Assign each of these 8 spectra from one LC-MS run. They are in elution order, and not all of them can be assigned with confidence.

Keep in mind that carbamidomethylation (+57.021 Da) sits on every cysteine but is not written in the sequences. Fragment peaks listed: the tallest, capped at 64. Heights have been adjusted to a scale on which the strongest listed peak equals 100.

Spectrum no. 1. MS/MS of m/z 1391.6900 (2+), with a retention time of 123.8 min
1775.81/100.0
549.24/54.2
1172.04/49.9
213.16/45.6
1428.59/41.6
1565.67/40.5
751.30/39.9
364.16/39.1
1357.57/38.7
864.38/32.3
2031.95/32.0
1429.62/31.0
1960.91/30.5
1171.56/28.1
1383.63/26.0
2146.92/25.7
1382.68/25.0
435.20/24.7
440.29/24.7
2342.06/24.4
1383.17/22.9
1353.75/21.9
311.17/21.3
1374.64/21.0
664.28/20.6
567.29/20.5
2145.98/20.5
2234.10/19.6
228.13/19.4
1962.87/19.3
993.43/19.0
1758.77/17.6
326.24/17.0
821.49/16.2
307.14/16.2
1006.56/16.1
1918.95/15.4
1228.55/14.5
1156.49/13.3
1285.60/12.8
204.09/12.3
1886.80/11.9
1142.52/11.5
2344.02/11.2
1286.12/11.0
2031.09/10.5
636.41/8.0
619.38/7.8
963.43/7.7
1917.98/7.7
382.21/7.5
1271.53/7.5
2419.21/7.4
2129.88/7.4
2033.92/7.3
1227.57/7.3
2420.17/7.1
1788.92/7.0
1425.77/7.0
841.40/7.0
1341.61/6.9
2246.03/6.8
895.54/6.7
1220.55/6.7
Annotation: y2 at 307.14, y3 at 364.16, y4 at 435.20, y5 at 549.24, y6 at 664.28, y7 at 751.30, y8 at 864.38, y9 at 993.43, y10 at 1156.49, y12 at 1357.57, y13 at 1428.59, y14 at 1565.67, y16 at 1775.81, y18 at 1960.91, y19 at 2031.95, y20 at 2145.98, y22 at 2342.06, y22++ at 1171.56, y23++ at 1228.55, b2 at 213.16, b3 at 326.24, b4 at 440.29, b6 at 636.41, b8 at 821.49, b10 at 1006.56, b13 at 1353.75, b17 at 1788.92, b18 at 1917.98, b19 at 2031.09, y16-NH3 at 1758.77, y17-NH3 at 1886.80, b6-NH3 at 619.38, precursor-NH3++ at 1382.68, int. LN at 228.13, int. NPV at 311.17, int. PVNA at 382.21, int. PVNAGQ at 567.29
Leading candidate: VILNPVNAGQPLHASNYELSDNAGCK isolated at M+1
Certainty: fairly high
Mods: only the fixed ones | Calculated monoisotopic mass: 2780.3552 Da | Protein's organism: Homo sapiens | Neutral mass: 2781.365 Da (M+1 peak) | Order not shown by the fragments: V1-I2, P5-V6, G9-Q10, P11-L12, S15-N16, C25-K26

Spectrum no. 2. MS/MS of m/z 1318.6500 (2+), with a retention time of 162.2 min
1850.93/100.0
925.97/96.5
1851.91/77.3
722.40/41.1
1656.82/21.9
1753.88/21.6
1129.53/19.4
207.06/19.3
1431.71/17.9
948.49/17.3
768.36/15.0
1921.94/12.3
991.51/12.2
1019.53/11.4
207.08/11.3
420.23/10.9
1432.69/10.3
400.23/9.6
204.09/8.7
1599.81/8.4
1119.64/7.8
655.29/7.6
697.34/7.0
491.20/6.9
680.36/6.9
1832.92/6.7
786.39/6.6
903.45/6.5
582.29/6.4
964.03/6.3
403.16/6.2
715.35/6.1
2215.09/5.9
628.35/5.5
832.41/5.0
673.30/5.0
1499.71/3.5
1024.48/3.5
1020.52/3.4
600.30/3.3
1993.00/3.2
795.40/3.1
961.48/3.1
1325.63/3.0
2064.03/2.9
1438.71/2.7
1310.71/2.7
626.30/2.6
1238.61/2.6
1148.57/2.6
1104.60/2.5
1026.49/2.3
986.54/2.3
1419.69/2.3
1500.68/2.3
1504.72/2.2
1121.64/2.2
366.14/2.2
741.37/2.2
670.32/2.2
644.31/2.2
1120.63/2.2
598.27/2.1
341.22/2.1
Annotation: y3 at 400.23, y6 at 722.40, y8 at 948.49, y9 at 1019.53, y10 at 1148.57, y12 at 1431.71, y14 at 1599.81, y15 at 1656.82, y16 at 1753.88, y17 at 1850.93, y17++ at 925.97, y18 at 1921.94, y18++ at 961.48, y19 at 1993.00, y20 at 2064.03, b6 at 644.31, b7 at 715.35, b8 at 786.39, y17-H2O at 1832.92, b6-H2O at 626.30, b7-H2O at 697.34, b8-H2O at 768.36, int. TWD at 403.16, int. PPQP at 420.23
Leading candidate: GLTWDAAAPPGPAPWEAPEPPQPQR
Certainty: high
Mods: none | Calculated monoisotopic mass: 2635.2819 Da | Error: +1.3 ppm | Protein's organism: Homo sapiens | Neutral mass: 2635.285 Da | Order not shown by the fragments: G1-D5, P12-A13, P14-W15, P18-E19, P20-Q22, P23-R25

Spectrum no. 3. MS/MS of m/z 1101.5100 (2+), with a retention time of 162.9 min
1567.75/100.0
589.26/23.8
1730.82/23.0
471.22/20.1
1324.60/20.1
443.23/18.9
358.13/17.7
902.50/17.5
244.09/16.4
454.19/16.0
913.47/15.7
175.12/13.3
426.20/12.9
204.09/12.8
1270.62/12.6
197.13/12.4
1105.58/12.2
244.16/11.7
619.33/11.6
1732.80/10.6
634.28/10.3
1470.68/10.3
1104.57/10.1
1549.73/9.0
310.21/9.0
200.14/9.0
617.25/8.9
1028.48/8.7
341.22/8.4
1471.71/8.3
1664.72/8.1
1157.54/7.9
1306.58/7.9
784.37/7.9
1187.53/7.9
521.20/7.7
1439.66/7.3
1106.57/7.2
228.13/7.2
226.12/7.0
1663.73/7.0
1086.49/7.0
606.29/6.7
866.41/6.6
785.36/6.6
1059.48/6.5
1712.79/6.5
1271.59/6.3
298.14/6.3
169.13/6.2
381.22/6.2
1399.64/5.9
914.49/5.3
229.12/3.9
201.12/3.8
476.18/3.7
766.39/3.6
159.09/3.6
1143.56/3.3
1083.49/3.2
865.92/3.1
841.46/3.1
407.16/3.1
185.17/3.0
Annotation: y2 at 244.16, y3 at 381.22, y5 at 619.33, y6 at 766.39, y7 at 913.47, y8 at 1028.48, y9 at 1157.54, y10 at 1270.62, y11 at 1399.64, y12 at 1470.68, y13 at 1567.75, y13++ at 784.37, y14 at 1730.82, y14++ at 865.92, b3 at 244.09, b4 at 358.13, b5 at 471.22, b6 at 634.28, y13-H2O at 1549.73, y14-H2O at 1712.79, b5-NH3 at 454.19, b6-NH3 at 617.25, a5 at 443.23, a6 at 606.29, int. NI-CO at 200.14, int. NI at 228.13, int. PAE at 298.14, y14++ M+1 at 866.41
Leading candidate: GGENIYPAELEDFFHTHPK isolated at M+1
Certainty: fairly high
Mods: none | Calculated monoisotopic mass: 2200.0225 Da | Protein's organism: Homo sapiens | Neutral mass: 2201.005 Da (M+1 peak) | Order not shown by the fragments: G1-E3, H15-T16, P18-K19

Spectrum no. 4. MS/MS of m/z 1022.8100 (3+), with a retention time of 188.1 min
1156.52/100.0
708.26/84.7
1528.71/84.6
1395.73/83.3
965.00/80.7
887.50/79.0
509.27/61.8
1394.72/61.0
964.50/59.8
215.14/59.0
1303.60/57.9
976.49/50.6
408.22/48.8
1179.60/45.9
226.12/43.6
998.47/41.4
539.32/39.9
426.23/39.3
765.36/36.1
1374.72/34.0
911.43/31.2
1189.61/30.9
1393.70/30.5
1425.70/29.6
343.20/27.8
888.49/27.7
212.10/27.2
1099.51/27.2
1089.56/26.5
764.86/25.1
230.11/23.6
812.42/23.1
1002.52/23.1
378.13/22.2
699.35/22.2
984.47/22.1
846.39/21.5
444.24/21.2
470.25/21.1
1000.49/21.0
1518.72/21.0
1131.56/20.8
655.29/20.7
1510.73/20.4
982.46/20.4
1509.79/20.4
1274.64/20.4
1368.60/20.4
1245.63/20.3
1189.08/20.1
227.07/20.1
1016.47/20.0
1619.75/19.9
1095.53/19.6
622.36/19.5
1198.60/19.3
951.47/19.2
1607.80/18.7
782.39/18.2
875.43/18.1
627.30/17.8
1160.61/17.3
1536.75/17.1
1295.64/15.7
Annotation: y4 at 408.22, y5 at 509.27, y6 at 622.36, y8 at 911.43, y10 at 1099.51, y11 at 1156.52, y12 at 1303.60, y14 at 1528.71, y14++ at 764.86, b2 at 215.14, b3 at 343.20, b4 at 444.24, b4-H2O at 426.23, b5-H2O at 539.32, b6-H2O at 699.35, precursor-H2O+++ at 1016.47, int. PSMYND at 708.26, y14++ M+1 at 765.36
Leading candidate: TIQTICLPSMYNDPQFGTSCEITGFGK isolated at M+1
Certainty: fairly high
Mods: only the fixed ones | Calculated monoisotopic mass: 3064.3980 Da | Protein's organism: Homo sapiens | Neutral mass: 3065.408 Da (M+1 peak) | Order not shown by the fragments: T1-I2, I5-D13, P14-Q15, T18-S19, C20-E21, G24-K27

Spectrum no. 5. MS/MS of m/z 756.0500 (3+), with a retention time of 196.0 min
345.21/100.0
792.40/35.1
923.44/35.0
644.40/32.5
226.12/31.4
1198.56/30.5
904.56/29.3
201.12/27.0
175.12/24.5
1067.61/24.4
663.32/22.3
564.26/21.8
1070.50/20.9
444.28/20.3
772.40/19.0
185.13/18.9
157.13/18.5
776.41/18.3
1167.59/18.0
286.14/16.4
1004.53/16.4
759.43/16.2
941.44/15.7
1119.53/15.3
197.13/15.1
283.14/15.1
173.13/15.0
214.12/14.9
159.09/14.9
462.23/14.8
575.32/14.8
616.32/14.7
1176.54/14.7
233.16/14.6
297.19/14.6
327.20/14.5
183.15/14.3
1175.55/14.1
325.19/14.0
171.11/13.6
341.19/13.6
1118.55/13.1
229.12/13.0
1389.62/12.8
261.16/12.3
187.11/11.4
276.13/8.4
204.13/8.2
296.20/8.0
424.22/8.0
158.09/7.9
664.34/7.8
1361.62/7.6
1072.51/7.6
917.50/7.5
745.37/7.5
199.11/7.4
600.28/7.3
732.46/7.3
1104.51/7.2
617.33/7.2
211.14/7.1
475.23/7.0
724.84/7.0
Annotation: y3 at 345.21, y4 at 444.28, y6 at 644.40, y8 at 904.56, y9 at 1067.61, b2 at 185.13, b6 at 664.34, b7 at 792.40, b8 at 923.44, b8++ at 462.23, b9 at 1070.50, b10 at 1198.56, b11 at 1361.62, y3-H2O at 327.20, a2 at 157.13, int. VVP at 296.20, int. YFI at 424.22
Leading candidate: IAIDHNQMFQYFITVVPTK isolated at M+1
Certainty: medium
Alternatives: IAIDHNQMFQ[+0.9840]YFITVVPTK (very low)
Protein's organism: Homo sapiens | Neutral mass: 2265.128 Da (M+1 peak)

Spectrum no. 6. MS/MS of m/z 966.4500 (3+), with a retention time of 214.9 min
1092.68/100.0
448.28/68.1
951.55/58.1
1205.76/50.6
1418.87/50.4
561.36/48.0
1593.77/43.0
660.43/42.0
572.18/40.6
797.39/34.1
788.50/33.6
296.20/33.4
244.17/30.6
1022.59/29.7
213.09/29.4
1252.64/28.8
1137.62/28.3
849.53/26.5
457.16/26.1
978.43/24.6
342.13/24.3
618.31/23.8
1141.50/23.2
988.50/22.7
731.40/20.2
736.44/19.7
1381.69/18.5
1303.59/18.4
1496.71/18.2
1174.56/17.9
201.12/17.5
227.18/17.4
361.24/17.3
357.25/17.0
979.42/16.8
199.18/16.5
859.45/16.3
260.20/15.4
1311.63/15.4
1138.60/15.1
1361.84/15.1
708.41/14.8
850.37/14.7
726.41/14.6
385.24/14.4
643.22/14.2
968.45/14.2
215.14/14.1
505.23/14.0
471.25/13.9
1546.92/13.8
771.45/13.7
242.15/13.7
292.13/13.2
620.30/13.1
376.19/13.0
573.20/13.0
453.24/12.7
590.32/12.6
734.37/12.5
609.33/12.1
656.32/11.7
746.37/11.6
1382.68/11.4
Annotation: y2 at 260.20, y3 at 361.24, y4 at 448.28, y5 at 561.36, y6 at 660.43, y7 at 788.50, y8 at 951.55, y9 at 1022.59, y10 at 1137.62, y11 at 1252.64, y12 at 1381.69, y13 at 1496.71, y14 at 1593.77, y14++ at 797.39, b2 at 227.18, b4 at 471.25, b5 at 618.31, b6 at 731.40, b7 at 859.45, b8 at 988.50, b10 at 1174.56, b11 at 1303.59, y7-NH3 at 771.45, a2 at 199.18, a5 at 590.32, int. LS at 201.12, int. PD at 213.09, int. TL at 215.14, int. LQ at 242.15, int. YQ at 292.13, int. EPD at 342.13, int. DFL at 376.19, int. PDED at 457.16, int. LEDF at 505.23, int. PDEDD at 572.18, int. PDEDDA at 643.22
Leading candidate: LLEDFLQEGEEPDEDDAYQVLSTLK isolated at M+1
Certainty: fairly high
Mods: none | Calculated monoisotopic mass: 2895.3549 Da | Protein's organism: Homo sapiens | Neutral mass: 2896.328 Da (M+1 peak) | Order not shown by the fragments: E3-D4, G9-E10, L24-K25

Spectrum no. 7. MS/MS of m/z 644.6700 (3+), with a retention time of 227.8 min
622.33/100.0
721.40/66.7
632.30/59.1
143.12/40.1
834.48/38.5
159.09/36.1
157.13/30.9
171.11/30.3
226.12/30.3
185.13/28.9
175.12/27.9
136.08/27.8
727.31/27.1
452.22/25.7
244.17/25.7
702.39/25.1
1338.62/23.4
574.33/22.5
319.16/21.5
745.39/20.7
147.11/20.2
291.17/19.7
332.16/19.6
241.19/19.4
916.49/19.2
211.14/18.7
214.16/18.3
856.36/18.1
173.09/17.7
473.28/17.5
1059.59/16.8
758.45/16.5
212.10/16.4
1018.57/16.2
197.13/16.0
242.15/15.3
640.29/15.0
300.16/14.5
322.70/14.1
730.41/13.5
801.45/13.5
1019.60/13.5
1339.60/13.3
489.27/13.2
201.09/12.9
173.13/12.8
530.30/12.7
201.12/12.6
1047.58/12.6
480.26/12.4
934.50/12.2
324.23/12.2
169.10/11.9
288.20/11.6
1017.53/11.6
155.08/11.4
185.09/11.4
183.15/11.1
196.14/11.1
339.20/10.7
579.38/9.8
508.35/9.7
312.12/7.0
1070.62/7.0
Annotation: y1 at 175.12, y3 at 452.22, y5 at 622.33, y6 at 721.40, y7 at 834.48, y9 at 1059.59, y9++ at 530.30, b2 at 171.11, a2 at 143.12, int. PQI at 339.20, imm Y at 136.08, imm W at 159.09
Leading candidate: GLEWLWSPQIVGLYNR isolated at M+1
Certainty: fairly high
Mods: none | Calculated monoisotopic mass: 1930.0101 Da | Protein's organism: Homo sapiens | Neutral mass: 1930.988 Da (M+1 peak) | Order not shown by the fragments: G1-L2, E3-S7, P8-Q9, G12-L13, Y14-N15

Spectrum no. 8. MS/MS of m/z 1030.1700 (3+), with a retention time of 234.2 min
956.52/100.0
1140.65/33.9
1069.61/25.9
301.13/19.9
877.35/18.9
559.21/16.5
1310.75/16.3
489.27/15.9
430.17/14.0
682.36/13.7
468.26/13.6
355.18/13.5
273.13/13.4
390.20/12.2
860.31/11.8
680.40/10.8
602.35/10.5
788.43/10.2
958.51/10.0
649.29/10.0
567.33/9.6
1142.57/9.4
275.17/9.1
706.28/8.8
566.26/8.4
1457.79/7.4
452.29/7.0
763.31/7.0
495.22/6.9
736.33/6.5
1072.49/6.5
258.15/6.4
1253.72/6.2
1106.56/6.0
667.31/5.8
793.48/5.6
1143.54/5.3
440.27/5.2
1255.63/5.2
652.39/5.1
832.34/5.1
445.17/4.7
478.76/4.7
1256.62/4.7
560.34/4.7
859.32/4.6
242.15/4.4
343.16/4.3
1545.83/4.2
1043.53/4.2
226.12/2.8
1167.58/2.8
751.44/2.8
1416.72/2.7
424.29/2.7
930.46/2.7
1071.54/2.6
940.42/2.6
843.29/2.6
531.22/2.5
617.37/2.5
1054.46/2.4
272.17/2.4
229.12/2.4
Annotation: y2 at 275.17, y3 at 390.20, y4 at 489.27, y5 at 602.35, y6 at 788.43, y8 at 956.52, y8++ at 478.76, y9 at 1069.61, y10 at 1140.65, y11 at 1253.72, y12 at 1310.75, b2 at 301.13, b3 at 430.17, b4 at 559.21, b5 at 706.28, b6 at 763.31, b7 at 877.35, y2-NH3 at 258.15, b7-NH3 at 860.31, a2 at 273.13, a4 at 531.22, int. PQ at 226.12, int. GIA at 242.15, int. VDQ at 343.16, int. PAW at 355.18, int. WEE at 445.17, int. LPAW at 468.26, int. PDGPQ at 495.22, int. PDGPQA at 566.26, int. PAWIV at 567.33, int. PAWIVD at 682.36
Leading candidate: NWEEFGNPDGPQATSFGIALPAWIVDQK isolated at M+1
Certainty: medium
Alternatives: NWEEFGNPDGPQ[+0.9840]ATSFGIALPAWIVDQK (very low)
Protein's organism: Homo sapiens | Neutral mass: 3087.488 Da (M+1 peak)

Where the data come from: Source species: Homo sapiens. The study asks which proteins and pathways depend on ARID1A status in ovarian clear cell carcinoma cell lines. ARID1A wild-type OVCA429 cells with or without CRISPR knockout of ARID1A, and ARID1A-mutant OVISE cells with or without doxycycline-induced wild-type ARID1A expression, were compared by label-free proteomics in biological triplicates. Experimental condition: strain: OVISE; material: cultured cells; genotype: ARID1A mutant with tet-inducible wild-type ARID1A; treatment: vehicle (DMSO); time: 96 h; medium: RPMI 1640 with 10% fetal calf serum. enzyme=trypsin. These are HCD spectra.